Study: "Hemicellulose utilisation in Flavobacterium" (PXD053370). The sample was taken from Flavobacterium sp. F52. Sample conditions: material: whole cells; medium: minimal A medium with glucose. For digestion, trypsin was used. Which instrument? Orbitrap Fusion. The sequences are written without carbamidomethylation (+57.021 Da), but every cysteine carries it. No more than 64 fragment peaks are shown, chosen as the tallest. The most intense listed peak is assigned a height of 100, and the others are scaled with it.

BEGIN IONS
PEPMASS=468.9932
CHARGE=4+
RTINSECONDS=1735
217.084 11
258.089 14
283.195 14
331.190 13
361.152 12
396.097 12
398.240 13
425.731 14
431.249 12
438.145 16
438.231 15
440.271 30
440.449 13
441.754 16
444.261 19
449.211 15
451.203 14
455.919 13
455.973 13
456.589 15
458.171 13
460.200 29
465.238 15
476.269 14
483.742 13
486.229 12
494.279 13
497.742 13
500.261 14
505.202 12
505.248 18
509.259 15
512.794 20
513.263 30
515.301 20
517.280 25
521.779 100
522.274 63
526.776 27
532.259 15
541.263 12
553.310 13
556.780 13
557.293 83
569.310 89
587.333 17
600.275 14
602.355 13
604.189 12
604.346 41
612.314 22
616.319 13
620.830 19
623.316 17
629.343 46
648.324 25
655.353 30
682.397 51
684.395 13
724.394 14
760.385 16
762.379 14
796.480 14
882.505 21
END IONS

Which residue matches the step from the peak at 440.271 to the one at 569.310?
The gap equals 129.039 and corresponds to glutamate (E), which has a residue mass of 129.043.

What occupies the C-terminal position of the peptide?
Arginine, written R.

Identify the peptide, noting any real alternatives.
KAMLANMACSLIEHKR [0.99]

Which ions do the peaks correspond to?
- y3, 440.271
- y4, 569.310
- y5, 682.397
- y6++, 398.240
- y7, 882.505
- y7++, 441.754
- y8++, 521.779
- y9++, 557.293
- b4, 444.261
- b5, 515.301
- b6, 629.343
- b7, 760.385
- y8-NH3++, 513.263
- b6-NH3, 612.314
- internal-CSL, 361.152

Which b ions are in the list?
b4, b5, b6 and b7.